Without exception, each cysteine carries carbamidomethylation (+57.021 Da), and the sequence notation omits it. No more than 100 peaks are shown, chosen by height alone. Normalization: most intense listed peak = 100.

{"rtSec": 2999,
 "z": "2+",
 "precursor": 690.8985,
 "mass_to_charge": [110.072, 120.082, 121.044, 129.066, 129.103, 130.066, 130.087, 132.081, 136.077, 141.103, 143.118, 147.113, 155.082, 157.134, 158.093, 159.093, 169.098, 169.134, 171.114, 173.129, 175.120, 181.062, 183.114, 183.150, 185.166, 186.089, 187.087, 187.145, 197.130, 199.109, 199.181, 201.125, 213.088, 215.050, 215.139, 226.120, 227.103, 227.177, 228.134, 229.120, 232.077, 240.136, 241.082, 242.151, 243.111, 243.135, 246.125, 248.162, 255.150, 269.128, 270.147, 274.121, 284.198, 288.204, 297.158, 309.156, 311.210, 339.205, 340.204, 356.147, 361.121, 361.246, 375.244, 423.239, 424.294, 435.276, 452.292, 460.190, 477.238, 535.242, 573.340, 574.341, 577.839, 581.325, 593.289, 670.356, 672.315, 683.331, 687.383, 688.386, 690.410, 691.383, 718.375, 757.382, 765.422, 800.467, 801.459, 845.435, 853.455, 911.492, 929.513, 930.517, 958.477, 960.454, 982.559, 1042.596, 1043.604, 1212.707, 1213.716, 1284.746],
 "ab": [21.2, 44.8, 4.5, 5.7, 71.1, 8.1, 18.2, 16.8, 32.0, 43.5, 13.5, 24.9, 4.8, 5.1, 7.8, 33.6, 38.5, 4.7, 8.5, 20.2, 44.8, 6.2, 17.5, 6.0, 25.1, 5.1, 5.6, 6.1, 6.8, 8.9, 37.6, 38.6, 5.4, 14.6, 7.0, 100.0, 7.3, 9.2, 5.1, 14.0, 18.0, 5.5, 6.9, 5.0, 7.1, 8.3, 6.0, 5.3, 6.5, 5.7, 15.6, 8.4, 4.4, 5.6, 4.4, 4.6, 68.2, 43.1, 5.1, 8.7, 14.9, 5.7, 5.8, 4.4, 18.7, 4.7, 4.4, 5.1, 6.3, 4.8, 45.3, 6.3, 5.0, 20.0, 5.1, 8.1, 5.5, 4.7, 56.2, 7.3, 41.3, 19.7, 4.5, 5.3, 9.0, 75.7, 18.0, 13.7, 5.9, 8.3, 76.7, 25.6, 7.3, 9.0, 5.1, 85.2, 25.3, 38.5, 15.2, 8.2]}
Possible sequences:
  PAGLLELNPTSLR (99%)
Modified residues: none | Chemical formula: C61H105N17O19 | Calculated monoisotopic mass: 1379.7773 Da | Explained intensity: 58% | From protein: Kelch-like protein 34 (KLHL34, Q8N239) | Protein's organism: Homo sapiens | Neutral mass: 1379.782 Da
Fragment ions:
int. AG	129.066
a2	141.103
int. GL-28	143.118
y1-17	158.093
b2	169.098
int. GL	171.114
int. SL-28	173.129
y1	175.120
int. SL-18	183.114
int. PT	199.109
int. LL-28	199.181
int. SL	201.125
int. LE-28	215.139
b3	226.120
int. LL	227.177
int. LN	228.134
int. AGL	242.151
int. LE	243.135
int. GLL	284.198
y2	288.204
a4	311.210
b4	339.205
a5	424.294
b5	452.292
y5	573.340
y5 13C	574.341
y6-17	670.356
y6	687.383
y6 13C	688.386
y7	800.467
y8-18	911.492
y8	929.513
y8 13C	930.517
y9	1042.596
y9 13C	1043.604
y11	1212.707
y11 13C	1213.716

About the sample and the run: Sample species: Homo sapiens. Fragmentation was done with HCD.